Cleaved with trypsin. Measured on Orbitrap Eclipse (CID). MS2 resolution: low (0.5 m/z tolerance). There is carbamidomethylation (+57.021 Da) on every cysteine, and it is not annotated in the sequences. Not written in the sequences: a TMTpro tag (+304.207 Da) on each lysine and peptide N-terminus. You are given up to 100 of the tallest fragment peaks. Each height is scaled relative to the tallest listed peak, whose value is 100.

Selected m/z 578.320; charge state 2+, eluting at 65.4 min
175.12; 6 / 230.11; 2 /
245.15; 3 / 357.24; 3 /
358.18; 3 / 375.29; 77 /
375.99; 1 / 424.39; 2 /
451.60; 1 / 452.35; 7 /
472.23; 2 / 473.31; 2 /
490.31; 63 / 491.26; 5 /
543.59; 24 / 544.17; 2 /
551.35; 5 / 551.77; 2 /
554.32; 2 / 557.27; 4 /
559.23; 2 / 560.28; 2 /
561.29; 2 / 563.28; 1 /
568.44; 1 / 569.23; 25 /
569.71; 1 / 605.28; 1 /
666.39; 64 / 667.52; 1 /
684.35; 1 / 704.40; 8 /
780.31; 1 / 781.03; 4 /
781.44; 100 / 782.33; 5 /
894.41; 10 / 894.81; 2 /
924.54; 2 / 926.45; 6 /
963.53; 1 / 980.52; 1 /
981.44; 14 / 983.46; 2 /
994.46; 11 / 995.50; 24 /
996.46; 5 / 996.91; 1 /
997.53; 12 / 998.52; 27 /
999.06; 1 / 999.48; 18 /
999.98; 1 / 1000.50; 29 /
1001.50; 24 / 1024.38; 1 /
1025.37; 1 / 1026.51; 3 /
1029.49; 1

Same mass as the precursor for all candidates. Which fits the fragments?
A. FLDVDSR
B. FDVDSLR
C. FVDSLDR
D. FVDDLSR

Which one? D, FVDDLSR. Count the b and y ions that match: 5 for A, 9 for B, 9 for C and 12 for D.

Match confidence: very strong, 99%
Assigned peaks:
  781.44 b4
  375.29 y3
  666.39 b3
  490.31 y4
  569.23 parent-H2O 2+
  981.44 b6
  894.41 b5
  704.40 y6
  452.35 b1
  175.12 y1
  551.35 b2
  491.26 y4 iso1
  782.33 b4 iso1
  245.15 y2-NH3
  357.24 y3-H2O
  473.31 y4-NH3
  667.52 b3 iso1